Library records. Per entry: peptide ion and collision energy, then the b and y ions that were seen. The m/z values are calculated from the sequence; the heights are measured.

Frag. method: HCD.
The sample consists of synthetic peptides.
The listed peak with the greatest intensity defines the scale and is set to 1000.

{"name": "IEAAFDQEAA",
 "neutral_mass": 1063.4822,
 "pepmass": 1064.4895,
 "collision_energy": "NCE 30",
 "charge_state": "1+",
 "ms2": [[161.092,100,"y2"],[243.134,510,"b2"],[314.171,1000,"b3"],[385.208,560,"b4"],[418.193,90,"y4"],[532.277,180,"b5"],[647.304,220,"b6"],[680.289,80,"y6"],[775.362,190,"b7"],[904.405,220,"b8"],[975.442,50,"b9"]]}

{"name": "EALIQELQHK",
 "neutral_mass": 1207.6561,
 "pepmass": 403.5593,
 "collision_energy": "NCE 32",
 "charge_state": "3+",
 "ms2": [[147.113,279,"y1"],[201.087,103,"b2"],[263.161,103,"y4++"],[284.172,794,"y2"],[314.171,59,"b3"],[391.711,250,"y6++"],[412.230,235,"y3"],[448.253,456,"y7++"],[504.795,88,"y8++"],[525.314,427,"y4"],[654.357,1000,"y5"],[782.416,632,"y6"],[895.500,118,"y7"]]}

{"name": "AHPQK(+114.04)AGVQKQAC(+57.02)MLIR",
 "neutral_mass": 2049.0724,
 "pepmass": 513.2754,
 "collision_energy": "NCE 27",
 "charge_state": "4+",
 "ms2": [[175.119,80,"y1"],[209.103,840,"b2"],[226.122,50,"b5+++"],[266.667,10,"y4++"],[288.203,70,"y2"],[338.680,80,"b5++"],[346.683,20,"y5++"],[374.198,100,"b6++"],[401.287,120,"y3"],[434.215,50,"b4"],[446.231,30,"y7++"],[452.243,50,"b8++"],[453.581,20,"b12+++"],[506.925,50,"b13+++"],[510.278,110,"y8++"],[516.273,20,"b9++"],[532.328,150,"y4"],[539.629,50,"y13+++"],[574.307,170,"y9++"],[582.315,40,"y14+++"],[614.666,1000,"y15+++"],[623.842,100,"y10++"],[644.349,50,"b11++"],[652.352,640,"y11++"],[676.353,50,"b5"],[679.868,50,"b12++"],[687.871,340,"y12++"],[692.358,170,"y5"],[747.390,40,"b6"],[759.883,40,"b13++"],[763.395,160,"y6"],[804.411,40,"b7"],[825.404,20,"b14++"],[891.454,180,"y7"],[1019.549,60,"y8"]]}

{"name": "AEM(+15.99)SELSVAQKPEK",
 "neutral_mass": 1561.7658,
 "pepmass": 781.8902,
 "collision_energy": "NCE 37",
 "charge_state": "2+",
 "ms2": [[147.113,170,"y1"],[201.087,400,"b2"],[276.155,120,"y2"],[348.122,290,"b3"],[373.208,1000,"y3"],[435.154,90,"b4"],[500.295,30,"y9++"],[501.303,460,"y4"],[564.197,90,"b5"],[629.362,100,"y5"],[700.399,410,"y6"],[708.837,30,"b13++"],[799.467,250,"y7"],[886.499,590,"y8"],[999.583,320,"y9"],[1128.626,110,"y10"],[1215.658,160,"y11"]]}

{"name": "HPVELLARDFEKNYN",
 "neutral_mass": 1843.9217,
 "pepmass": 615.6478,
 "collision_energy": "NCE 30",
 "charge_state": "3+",
 "ms2": [[133.061,160,"y1"],[235.119,810,"b2"],[296.124,190,"y2"],[334.187,50,"b3"],[410.167,50,"y3"],[458.772,70,"b8++"],[463.230,40,"b4"],[516.285,70,"b9++"],[538.262,100,"y4"],[576.314,80,"b5"],[578.773,40,"y9++"],[589.819,70,"b10++"],[635.315,50,"y10++"],[654.341,300,"b11++"],[667.305,30,"y5"],[689.398,40,"b6"],[691.857,80,"y11++"],[718.388,330,"b12++"],[756.378,290,"y12++"],[775.410,260,"b13++"],[805.912,320,"y13++"],[814.373,30,"y6"],[854.439,1000,"y14++"],[929.400,20,"y7"],[1085.501,30,"y8"],[1156.538,30,"y9"]]}

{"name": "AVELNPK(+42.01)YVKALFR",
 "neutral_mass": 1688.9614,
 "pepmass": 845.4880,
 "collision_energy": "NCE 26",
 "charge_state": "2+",
 "ms2": [[171.113,200,"b2"],[175.119,50,"y1"],[300.155,380,"b3"],[322.187,40,"y2"],[413.239,120,"b4"],[435.271,40,"y3"],[506.309,80,"y4"],[527.282,140,"b5"],[533.824,10,"y8++"],[582.350,490,"y9++"],[634.404,90,"y5"],[639.372,340,"y10++"],[695.914,290,"y11++"],[733.472,70,"y6"],[760.435,300,"y12++"],[794.441,20,"b7"],[809.969,40,"y13++"],[896.535,90,"y7"],[957.504,30,"b8"],[1056.572,40,"b9"],[1066.641,40,"y8"],[1163.693,1000,"y9"],[1277.736,350,"y10"],[1368.789,20,"b12"],[1390.821,70,"y11"],[1519.863,40,"y12"]]}

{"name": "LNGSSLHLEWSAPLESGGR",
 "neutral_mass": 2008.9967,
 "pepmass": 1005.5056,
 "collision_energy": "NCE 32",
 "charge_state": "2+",
 "ms2": [[175.119,70,"y1"],[228.134,70,"b2"],[232.140,30,"y2"],[285.156,60,"b3"],[289.162,90,"y3"],[372.188,20,"b4"],[376.194,410,"y4"],[459.220,60,"b5"],[476.248,20,"b9++"],[505.237,110,"y5"],[572.304,40,"b6"],[618.321,50,"y6"],[709.363,540,"b7"],[715.373,810,"y7"],[719.857,340,"y13++"],[776.399,40,"y14++"],[786.410,430,"y8"],[819.915,50,"y15++"],[822.447,330,"b8"],[863.431,40,"y16++"],[873.442,690,"y9"],[891.942,130,"y17++"],[948.964,90,"y18++"],[951.489,350,"b9"],[1059.522,830,"y10"],[1137.569,100,"b10"],[1188.564,1000,"y11"],[1224.601,60,"b11"],[1295.638,90,"b12"],[1301.648,820,"y12"],[1438.707,430,"y13"],[1505.775,20,"b14"],[1551.791,50,"y14"],[1634.817,20,"b15"],[1638.823,40,"y15"],[1782.877,20,"y17"]]}

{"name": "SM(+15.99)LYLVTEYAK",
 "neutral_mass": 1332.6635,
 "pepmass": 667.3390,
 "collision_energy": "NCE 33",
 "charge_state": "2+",
 "ms2": [[147.113,80,"y1"],[218.150,100,"y2"],[235.075,1000,"b2"],[348.159,420,"b3"],[381.213,190,"y3"],[510.256,90,"y4"],[511.222,60,"b4"],[611.304,250,"y5"],[624.306,20,"b5"],[710.372,230,"y6"],[823.456,300,"y7"],[986.519,280,"y8"],[1099.603,260,"y9"]]}

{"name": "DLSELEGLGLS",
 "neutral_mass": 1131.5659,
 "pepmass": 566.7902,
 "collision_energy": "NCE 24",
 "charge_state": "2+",
 "ms2": [[106.050,580,"y1"],[219.134,290,"y2"],[229.118,520,"b2"],[276.155,150,"y3"],[316.150,90,"b3"],[445.193,160,"b4"],[446.261,310,"y5"],[558.277,320,"b5"],[575.304,230,"y6"],[687.320,170,"b6"],[744.341,120,"b7"],[857.425,210,"b8"],[904.462,180,"y9"],[914.447,1000,"b9"],[1027.531,210,"b10"]]}

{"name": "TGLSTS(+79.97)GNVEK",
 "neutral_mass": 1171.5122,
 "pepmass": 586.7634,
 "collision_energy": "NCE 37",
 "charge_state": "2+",
 "ms2": [[147.113,650,"y1"],[159.076,1000,"b2"],[272.160,340,"b3"],[276.155,430,"y2"],[359.193,130,"b4"],[375.224,280,"y3"],[489.267,120,"y4"],[546.288,850,"y5"],[713.287,250,"y6"],[901.366,340,"y8"]]}

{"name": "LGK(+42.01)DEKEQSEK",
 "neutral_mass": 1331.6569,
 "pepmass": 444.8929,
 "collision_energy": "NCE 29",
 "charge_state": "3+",
 "ms2": [[147.113,80,"y1"],[171.113,40,"b2"],[276.155,20,"y2"],[341.218,40,"b3"],[363.187,50,"y3"],[374.695,20,"y6++"],[439.217,60,"y7++"],[456.245,50,"b4"],[491.246,40,"y4"],[496.730,80,"y8++"],[581.783,190,"y9++"],[610.294,1000,"y10++"],[620.289,90,"y5"],[748.384,40,"y6"],[877.426,40,"y7"],[992.453,90,"y8"]]}

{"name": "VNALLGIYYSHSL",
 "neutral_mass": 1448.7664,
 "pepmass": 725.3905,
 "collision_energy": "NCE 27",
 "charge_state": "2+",
 "ms2": [[110.071,10,"H immonium"],[132.102,20,"y1"],[214.119,370,"b2"],[219.134,20,"y2"],[285.156,880,"b3"],[356.193,170,"y3"],[398.240,420,"b4"],[443.225,150,"y4"],[511.324,150,"b5"],[526.774,20,"y9++"],[568.345,80,"b6"],[606.288,170,"y5"],[659.843,10,"b12++"],[681.429,40,"b7"],[769.352,390,"y6"],[844.493,10,"b8"],[882.436,120,"y7"],[939.457,1000,"y8"],[1052.541,600,"y9"],[1165.625,170,"y10"],[1236.662,170,"y11"],[1350.705,30,"y12"]]}

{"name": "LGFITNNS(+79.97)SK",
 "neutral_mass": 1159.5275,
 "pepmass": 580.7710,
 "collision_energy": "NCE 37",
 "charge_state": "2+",
 "ms2": [[147.113,290,"y1"],[171.113,560,"b2"],[234.145,260,"y2"],[318.181,900,"b3"],[401.143,70,"y3"],[515.186,120,"y4"],[629.229,220,"y5"],[730.277,1000,"y6"],[843.361,290,"y7"],[990.429,50,"y8"],[1047.451,210,"y9"]]}